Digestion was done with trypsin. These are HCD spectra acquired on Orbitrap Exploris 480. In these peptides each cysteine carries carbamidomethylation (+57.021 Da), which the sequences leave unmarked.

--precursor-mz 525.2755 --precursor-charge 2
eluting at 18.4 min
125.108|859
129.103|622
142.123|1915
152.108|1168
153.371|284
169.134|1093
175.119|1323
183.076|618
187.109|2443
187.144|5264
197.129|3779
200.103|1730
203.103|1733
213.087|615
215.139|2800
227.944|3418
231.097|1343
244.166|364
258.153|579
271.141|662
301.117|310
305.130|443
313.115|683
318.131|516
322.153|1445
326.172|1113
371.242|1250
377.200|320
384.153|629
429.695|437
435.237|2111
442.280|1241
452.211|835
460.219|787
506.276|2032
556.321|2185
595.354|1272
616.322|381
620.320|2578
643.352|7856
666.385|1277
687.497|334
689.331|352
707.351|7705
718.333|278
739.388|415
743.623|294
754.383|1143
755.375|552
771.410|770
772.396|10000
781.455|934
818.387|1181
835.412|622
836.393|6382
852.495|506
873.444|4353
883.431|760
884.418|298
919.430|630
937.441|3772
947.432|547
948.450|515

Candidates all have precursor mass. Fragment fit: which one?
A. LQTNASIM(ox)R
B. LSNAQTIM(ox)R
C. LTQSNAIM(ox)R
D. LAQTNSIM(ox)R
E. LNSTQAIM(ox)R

C, which is LTQSNAIM(ox)R.

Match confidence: 99%
Fragment annotation:
mz,ion
643.35,y6-CH4SO
707.35,y6
187.14,a2
197.13,b2-H2O
215.14,b2
620.32,y5
556.32,y5-CH4SO
435.24,y3
506.28,y4
322.15,y2
175.12,y1
371.24,y3-CH4SO
442.28,y4-CH4SO
818.39,y7-NH3
326.17,b3-NH3
460.22,y8-NH3^2
771.41,y7-CH4SO
919.43,y8-NH3
835.41,y7
305.13,y2-NH3
689.33,y6-H2O